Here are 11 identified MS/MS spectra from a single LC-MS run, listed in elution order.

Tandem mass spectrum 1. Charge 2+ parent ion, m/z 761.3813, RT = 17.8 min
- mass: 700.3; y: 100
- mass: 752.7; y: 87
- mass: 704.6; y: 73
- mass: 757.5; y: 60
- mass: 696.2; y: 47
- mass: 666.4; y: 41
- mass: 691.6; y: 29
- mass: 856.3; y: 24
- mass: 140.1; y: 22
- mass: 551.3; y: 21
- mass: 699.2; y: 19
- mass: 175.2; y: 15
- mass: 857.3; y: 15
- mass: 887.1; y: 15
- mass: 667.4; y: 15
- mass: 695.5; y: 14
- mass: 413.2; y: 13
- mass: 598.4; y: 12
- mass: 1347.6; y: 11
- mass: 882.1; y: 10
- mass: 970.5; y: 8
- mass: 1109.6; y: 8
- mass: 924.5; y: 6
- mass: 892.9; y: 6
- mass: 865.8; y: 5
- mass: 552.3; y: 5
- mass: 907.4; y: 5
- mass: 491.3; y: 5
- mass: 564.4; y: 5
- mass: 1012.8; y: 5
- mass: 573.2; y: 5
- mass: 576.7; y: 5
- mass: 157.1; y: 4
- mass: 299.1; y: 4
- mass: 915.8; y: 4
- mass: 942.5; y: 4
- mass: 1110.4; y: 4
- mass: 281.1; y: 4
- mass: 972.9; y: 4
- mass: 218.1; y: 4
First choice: AIFHEEEPRHTR
Estimated probability: 90%
Annotated peaks: prec-H2O++ 752.7; y5 666.4; b7 856.3; y4-H2O 551.3; a6 699.2; y1 175.2; b7 M+1 857.3; y5 M+1 667.4; y3 413.2; b5 598.4; b11 1347.6; b9 1109.6; y7 924.5; y7-NH3 907.4; b9 M+1 1110.4

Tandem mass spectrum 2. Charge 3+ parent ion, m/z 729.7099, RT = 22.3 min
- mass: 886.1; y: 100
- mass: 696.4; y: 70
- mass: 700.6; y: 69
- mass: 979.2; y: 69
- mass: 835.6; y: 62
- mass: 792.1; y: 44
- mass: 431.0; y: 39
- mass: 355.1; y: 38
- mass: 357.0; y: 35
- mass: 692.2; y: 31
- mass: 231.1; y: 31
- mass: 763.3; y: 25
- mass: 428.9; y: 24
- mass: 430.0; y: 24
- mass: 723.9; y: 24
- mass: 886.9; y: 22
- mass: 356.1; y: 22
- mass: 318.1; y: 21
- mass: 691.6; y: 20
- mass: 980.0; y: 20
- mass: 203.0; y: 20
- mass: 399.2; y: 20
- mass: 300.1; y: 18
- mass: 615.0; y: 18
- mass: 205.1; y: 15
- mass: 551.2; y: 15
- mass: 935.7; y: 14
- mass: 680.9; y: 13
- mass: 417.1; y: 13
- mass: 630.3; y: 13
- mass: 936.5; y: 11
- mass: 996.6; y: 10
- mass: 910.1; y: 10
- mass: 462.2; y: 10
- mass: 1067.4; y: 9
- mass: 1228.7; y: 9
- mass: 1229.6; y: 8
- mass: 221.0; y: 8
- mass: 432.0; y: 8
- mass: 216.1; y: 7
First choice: TESVTSGPLSPEGSPSKSPSKK
Estimated probability: 90%
Annotated peaks: y18++ 886.1; y21+++ 696.4; y20++ 979.2; y17++ 835.6; y16++ 792.1; b2 231.1; y15++ 763.3; y8++ 430.0; prec-H2O+++ 723.9; b3 318.1; a2 203.0; b4-H2O 399.2; b3-H2O 300.1; y12++ 615.0; y19++ 935.7; b4 417.1; y12 1228.7; y12 M+1 1229.6

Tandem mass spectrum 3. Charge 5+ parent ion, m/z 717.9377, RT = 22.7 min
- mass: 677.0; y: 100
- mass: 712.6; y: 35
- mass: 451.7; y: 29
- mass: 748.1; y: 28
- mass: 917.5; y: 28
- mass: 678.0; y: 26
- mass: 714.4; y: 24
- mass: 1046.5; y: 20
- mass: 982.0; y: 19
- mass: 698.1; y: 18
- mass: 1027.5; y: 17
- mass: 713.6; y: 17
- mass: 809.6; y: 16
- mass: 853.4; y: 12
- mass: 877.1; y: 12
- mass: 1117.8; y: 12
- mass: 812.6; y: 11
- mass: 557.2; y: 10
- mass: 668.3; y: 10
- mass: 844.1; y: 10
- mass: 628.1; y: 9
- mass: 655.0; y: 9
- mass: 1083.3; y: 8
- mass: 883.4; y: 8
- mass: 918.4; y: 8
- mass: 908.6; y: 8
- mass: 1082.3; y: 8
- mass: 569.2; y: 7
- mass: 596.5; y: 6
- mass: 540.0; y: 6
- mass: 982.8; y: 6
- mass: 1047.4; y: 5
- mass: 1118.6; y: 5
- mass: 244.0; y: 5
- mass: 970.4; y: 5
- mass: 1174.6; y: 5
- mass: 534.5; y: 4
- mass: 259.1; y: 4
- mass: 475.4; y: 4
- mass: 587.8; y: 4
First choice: TDRGKGHSGSSEESSDSEEEAAPAASAAQAKPALEK
Estimated probability: 90%
Annotated peaks: y14++ 677.0; y15++ 712.6; y16++ 748.1; b18++ 917.5; prec-H2O^5 714.4; b20++ 1046.5; b19++ 982.0; b20+++ 698.1; b16++ 809.6; y18++ 877.1; b22++ 1117.8; y17++ 812.6; y5 557.2; y6-NH3 668.3; y19+++ 628.1; b19+++ 655.0; b18-H2O++ 908.6; b21++ 1082.3; y2-NH3 259.1

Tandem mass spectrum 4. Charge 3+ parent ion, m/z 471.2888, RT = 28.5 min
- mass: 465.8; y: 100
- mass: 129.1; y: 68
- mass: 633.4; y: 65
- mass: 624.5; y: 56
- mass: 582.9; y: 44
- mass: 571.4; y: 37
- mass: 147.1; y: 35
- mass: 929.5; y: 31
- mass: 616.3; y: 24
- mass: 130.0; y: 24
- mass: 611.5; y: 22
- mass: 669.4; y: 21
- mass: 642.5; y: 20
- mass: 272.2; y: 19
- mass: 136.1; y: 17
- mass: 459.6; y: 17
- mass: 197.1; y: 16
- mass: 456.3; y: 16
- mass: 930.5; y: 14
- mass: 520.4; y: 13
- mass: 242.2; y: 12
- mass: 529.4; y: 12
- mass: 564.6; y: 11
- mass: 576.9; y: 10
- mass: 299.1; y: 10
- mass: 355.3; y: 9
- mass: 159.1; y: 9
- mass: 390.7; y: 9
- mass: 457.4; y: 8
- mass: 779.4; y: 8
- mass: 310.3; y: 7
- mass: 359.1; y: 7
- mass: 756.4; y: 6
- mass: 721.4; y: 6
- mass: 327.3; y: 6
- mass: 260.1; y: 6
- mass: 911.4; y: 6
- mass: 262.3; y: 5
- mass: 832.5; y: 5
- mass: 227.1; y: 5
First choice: KILKPTDENLLK
Estimated probability: 99%
Annotated peaks: y1-H2O 129.1; b11++ 633.4; b11-H2O++ 624.5; y1 147.1; y8 929.5; y5 616.3; y11++ 642.5; y8-H2O++ 456.3; y8 M+1 930.5; b9++ or y9-H2O++ 520.4; y9++ 529.4; b10++ or y10-H2O++ 576.9; b3 355.3; a3 327.3; y2 260.1; y8-H2O 911.4; y7 832.5

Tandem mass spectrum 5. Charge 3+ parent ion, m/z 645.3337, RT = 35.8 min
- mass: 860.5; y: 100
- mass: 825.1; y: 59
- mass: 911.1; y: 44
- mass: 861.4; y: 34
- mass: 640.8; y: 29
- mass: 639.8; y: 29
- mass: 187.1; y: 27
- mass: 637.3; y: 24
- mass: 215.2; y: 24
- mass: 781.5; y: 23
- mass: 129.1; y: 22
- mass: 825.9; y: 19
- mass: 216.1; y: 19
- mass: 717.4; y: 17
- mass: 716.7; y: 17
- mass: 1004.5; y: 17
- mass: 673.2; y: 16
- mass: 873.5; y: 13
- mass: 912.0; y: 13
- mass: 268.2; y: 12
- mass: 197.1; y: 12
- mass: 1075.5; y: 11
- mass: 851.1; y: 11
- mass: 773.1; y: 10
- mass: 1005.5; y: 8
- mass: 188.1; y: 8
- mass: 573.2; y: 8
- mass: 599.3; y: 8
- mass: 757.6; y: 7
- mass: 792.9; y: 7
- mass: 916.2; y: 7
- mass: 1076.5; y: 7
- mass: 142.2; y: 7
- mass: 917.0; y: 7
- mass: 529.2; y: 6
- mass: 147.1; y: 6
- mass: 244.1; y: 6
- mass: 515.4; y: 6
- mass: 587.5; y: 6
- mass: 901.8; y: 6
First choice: LTASESSLQRAQGELSEK
Estimated probability: 99%
Annotated peaks: y16++ 860.5; y15++ 825.1; y17++ 911.1; a2 or b4++ 187.1; b12++ 637.3; b2 215.2; y14++ 781.5; y1-H2O 129.1; y13++ 717.4; y12++ 673.2; b3-H2O 268.2; b2-H2O 197.1; y1 147.1; y5-H2O 587.5

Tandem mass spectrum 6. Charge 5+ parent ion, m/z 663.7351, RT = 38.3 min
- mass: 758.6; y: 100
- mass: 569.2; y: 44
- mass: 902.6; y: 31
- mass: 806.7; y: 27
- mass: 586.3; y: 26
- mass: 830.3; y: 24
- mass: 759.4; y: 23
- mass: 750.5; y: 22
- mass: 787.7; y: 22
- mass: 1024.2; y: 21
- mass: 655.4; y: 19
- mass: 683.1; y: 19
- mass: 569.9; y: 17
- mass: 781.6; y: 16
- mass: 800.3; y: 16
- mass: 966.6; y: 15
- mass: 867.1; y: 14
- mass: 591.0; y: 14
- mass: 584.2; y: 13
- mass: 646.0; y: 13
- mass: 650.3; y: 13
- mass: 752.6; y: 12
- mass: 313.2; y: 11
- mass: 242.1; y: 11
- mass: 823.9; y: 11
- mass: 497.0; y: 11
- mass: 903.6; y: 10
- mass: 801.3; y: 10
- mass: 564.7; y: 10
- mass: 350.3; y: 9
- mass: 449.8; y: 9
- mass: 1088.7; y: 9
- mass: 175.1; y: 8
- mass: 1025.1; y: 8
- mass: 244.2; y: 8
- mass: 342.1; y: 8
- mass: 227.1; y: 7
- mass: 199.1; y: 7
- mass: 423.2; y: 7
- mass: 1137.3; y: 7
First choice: MAQALALQAGSPEDGAPPRGSESTPDSLHKAPK
Estimated probability: 90%
Annotated peaks: y22+++ 758.6; b6-NH3 569.2; y17++ 902.6; y24+++ 806.7; b6 586.3; y25+++ 830.3; y23+++ 787.7; y20++ 1024.2; y12++ 655.4; y20+++ 683.1; y16+++ 569.9; y19++ 966.6; y11++ 591.0; b3-H2O 313.2; y9++ 497.0; b7++ 350.3; y21++ 1088.7; a2 175.1; y2 244.2; y2-NH3 227.1; y22++ 1137.3

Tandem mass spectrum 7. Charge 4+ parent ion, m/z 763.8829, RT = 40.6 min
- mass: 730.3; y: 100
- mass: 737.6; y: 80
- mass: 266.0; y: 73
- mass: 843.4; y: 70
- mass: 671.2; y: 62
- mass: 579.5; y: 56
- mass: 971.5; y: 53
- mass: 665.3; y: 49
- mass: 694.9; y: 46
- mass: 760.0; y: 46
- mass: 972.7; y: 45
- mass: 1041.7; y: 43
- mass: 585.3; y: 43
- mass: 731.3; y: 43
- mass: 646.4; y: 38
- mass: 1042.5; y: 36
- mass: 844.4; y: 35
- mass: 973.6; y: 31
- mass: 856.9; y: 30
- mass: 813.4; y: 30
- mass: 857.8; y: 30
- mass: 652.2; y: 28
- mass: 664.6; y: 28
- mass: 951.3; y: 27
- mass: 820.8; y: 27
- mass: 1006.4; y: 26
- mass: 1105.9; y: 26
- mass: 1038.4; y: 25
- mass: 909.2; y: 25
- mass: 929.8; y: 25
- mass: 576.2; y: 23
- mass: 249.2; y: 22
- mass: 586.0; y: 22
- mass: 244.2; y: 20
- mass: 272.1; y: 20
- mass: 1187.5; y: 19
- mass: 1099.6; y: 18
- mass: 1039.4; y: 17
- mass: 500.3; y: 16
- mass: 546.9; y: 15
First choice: HQPPPIRNLHQSNFSLSGAQIDDNNPR
Estimated probability: 90%
Annotated peaks: y6 730.3; b20+++ 737.6; b2 266.0; y7 843.4; b18+++ 671.2; y8 971.5; b19+++ 694.9; b19++ 1041.7; b15+++ 585.3; y6 M+1 731.3; y7 M+1 844.4; b22+++ 813.4; b17+++ 652.2; b18++ 1006.4; b20++ 1105.9; y25+++ 929.8; b2-NH3 249.2; y2 272.1; y10 1099.6; y4 500.3

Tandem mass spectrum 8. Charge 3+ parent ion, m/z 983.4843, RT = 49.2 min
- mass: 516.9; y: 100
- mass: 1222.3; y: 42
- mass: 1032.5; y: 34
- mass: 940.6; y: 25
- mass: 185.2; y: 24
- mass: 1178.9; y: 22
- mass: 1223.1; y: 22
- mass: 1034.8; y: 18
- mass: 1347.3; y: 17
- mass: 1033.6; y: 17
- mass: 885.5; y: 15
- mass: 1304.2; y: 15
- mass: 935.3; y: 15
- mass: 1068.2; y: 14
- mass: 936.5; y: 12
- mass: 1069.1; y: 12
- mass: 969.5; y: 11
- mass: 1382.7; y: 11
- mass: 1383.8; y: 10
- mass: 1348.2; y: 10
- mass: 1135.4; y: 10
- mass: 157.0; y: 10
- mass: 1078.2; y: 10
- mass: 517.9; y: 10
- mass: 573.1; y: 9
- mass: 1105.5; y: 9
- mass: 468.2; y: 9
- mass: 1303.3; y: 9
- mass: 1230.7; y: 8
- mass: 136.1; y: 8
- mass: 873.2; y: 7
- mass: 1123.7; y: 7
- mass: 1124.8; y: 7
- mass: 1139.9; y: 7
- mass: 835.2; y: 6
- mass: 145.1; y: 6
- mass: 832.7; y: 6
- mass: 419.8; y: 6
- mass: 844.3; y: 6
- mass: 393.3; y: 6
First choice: LAASYSSDSENQGSYSGVIPPPPGRGQVK
Estimated probability: 90%
Annotated peaks: y10++ 516.9; y24++ 1222.3; y10 1032.5; b2 185.2; y23++ 1178.9; y26++ 1347.3; y10 M+1 1033.6; y9 935.3; y19++ 969.5; y27++ 1382.7; y22++ 1135.4; a2 157.0; y9++ 468.2; immonium Y 136.1; y8++ 419.8

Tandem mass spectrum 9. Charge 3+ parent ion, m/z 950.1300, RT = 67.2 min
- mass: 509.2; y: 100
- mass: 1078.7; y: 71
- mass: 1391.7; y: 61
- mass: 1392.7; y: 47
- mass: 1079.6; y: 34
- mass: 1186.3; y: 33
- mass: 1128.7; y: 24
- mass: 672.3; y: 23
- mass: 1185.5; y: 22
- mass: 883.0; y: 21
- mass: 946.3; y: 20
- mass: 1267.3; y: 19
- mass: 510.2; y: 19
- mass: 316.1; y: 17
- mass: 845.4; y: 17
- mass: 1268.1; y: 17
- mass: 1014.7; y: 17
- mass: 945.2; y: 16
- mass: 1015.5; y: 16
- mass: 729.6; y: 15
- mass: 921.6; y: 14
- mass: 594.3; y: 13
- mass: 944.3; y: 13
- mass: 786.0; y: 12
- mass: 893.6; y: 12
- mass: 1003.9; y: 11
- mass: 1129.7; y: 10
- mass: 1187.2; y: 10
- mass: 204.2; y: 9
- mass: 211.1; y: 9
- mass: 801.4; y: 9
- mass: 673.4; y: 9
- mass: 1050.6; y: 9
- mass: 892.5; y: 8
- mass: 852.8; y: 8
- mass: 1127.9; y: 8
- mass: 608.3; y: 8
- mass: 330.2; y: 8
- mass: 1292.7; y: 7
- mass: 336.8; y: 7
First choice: SDIYDVGAGQHLELDYASLEPSRQGK
Estimated probability: 90%
Annotated peaks: y20++ 1078.7; y6 672.3; y22++ 1185.5; y24+++ 883.0; y23++ 1267.3; b3 316.1; y18++ 1014.7; b5 594.3; prec-H2O+++ 944.3; y2 204.2; y7 801.4; y6 M+1 673.4; y21++ 1127.9; y6++ 336.8

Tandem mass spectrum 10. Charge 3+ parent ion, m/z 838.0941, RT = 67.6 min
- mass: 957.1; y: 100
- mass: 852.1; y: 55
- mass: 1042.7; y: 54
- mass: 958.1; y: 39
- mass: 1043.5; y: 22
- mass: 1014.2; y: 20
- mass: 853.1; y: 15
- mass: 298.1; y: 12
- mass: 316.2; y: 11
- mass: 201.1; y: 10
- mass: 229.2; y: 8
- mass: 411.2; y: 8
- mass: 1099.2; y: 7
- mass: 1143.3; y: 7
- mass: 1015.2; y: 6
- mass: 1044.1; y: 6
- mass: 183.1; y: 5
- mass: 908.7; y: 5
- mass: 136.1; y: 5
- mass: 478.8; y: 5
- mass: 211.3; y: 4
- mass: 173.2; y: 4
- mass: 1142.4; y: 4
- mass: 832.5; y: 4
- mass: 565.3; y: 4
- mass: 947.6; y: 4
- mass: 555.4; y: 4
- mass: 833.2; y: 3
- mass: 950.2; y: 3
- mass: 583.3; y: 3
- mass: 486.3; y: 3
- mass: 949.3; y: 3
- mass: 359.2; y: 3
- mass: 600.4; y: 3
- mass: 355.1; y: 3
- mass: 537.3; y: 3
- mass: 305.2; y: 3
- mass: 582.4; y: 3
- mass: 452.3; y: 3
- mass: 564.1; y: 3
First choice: DLSIGNPIPTVVSGARGNAESGDSAK
Estimated probability: 90%
Annotated peaks: y20++ 957.1; y18++ 852.1; y22++ 1042.7; y21++ 1014.2; b3-H2O 298.1; b3 316.2; a2 or y2-NH3 201.1; b2 229.2; b4-H2O 411.2; y23++ 1099.2; y19++ 908.7; b6-NH3 583.3; b5 486.3; b6 600.4; y3 305.2; y6 564.1

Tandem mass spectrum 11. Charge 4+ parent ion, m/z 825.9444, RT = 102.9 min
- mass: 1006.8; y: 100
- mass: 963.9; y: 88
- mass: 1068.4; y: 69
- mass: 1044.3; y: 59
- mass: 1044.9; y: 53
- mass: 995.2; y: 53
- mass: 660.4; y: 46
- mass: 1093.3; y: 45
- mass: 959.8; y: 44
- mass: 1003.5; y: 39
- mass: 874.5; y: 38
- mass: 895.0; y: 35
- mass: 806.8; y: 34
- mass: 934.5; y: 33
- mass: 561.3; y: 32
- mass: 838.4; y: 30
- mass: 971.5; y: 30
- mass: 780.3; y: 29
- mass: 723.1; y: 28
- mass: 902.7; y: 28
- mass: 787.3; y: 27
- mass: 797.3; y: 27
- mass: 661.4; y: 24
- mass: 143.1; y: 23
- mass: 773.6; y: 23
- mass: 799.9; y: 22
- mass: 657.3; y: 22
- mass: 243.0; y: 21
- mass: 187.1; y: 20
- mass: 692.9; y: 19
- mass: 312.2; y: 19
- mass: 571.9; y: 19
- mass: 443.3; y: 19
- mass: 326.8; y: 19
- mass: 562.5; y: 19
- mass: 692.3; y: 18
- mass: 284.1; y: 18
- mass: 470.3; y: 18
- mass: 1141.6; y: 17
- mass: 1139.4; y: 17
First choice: VALEESRAQAEQALSEKESQIETLVTSLLK
Estimated probability: 90%
Annotated peaks: y27+++ 1006.8; y26+++ 963.9; y28+++ 1044.3; y18++ 995.2; y6 660.4; b20++ 1093.3; y17++ 959.8; y9 1003.5; y8 874.5; y5 561.3; b8-H2O 838.4; y16++ 902.7; y6 M+1 661.4; a2 143.1; y7 773.6; y2-NH3 243.0; y3++ 187.1; b13++ 692.3; b3 284.1

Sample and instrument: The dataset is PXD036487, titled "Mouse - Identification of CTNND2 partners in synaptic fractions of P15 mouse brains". Taxonomy: Mus musculus. Recorded for this sample: strain: Swiss; material: brain synaptic membrane fraction; time: postnatal day 15. Peptides were generated by digestion with trypsin. Instrument: Orbitrap Fusion; fragmentation: HCD. The fragment scans are low resolution (about ±0.5 m/z).